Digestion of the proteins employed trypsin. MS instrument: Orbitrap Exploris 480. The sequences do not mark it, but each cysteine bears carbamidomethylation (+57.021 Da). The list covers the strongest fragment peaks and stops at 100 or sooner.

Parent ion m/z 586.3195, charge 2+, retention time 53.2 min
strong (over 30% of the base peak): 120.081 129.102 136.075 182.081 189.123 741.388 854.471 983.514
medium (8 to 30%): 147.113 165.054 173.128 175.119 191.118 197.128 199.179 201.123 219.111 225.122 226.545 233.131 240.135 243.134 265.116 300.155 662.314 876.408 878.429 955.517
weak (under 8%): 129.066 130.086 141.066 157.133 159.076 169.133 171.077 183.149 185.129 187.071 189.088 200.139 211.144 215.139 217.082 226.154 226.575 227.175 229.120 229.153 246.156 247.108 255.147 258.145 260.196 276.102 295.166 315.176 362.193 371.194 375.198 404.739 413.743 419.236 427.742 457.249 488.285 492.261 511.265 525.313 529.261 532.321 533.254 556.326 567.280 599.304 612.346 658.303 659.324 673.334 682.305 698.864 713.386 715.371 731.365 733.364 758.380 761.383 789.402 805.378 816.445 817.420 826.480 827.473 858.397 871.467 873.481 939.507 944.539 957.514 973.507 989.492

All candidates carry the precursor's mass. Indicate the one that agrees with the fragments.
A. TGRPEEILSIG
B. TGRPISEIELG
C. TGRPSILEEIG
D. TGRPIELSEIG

TGRPISEIELG, listed as B. How many b and y ions does each candidate match? 5 for A, 11 for B, 8 for C and 8 for D.

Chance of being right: 99%
Peak labels: 141.066: b2-H2O | 159.076: b2 | 189.123: y2 | 300.155: y3-H2O | 315.176: b3 | 362.193: b7-H2O^2 | 371.194: b7^2 | 427.742: b8^2 | 492.261: b9^2 | 525.313: b5 | 612.346: b6 | 741.388: b7 | 826.480: a8 | 854.471: b8 | 955.517: a9 | 983.514: b9